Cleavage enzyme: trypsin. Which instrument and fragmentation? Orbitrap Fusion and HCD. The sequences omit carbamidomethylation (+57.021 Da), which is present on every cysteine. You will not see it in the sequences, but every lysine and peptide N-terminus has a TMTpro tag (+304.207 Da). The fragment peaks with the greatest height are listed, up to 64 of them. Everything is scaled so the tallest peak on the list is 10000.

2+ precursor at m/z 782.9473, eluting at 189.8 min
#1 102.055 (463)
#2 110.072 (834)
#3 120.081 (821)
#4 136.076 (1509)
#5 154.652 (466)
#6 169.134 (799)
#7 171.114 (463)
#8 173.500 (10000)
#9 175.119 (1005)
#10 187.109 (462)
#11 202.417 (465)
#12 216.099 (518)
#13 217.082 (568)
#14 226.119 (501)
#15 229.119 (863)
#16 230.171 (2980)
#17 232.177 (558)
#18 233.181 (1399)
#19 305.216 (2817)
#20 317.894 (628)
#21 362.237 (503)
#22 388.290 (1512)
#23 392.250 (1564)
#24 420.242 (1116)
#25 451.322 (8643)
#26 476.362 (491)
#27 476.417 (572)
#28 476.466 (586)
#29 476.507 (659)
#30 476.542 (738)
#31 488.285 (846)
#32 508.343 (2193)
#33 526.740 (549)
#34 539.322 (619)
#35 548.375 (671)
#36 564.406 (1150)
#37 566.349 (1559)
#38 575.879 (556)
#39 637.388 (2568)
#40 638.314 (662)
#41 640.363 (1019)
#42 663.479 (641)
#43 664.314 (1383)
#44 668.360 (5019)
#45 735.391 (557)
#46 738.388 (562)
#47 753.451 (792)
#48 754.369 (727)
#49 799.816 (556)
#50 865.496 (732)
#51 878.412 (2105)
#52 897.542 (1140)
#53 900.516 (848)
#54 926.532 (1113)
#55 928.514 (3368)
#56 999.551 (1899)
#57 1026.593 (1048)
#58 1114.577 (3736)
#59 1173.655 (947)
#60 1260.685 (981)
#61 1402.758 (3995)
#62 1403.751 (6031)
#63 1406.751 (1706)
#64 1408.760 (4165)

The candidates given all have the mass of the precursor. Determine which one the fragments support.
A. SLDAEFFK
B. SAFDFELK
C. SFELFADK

C.

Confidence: high, 98%
Peak assignments: 451.322 -> y1; 566.349 -> y2; 637.388 -> y3; 897.542 -> y5; 1026.593 -> y6; 1173.655 -> y7; 392.250 -> b1; 539.322 -> b2; 668.360 -> b3; 928.514 -> b5; 999.551 -> b6; 1114.577 -> b7; 640.363 -> a3; 900.516 -> a5; 102.055 -> imm E; 120.081 -> imm F; 305.216 -> tag ion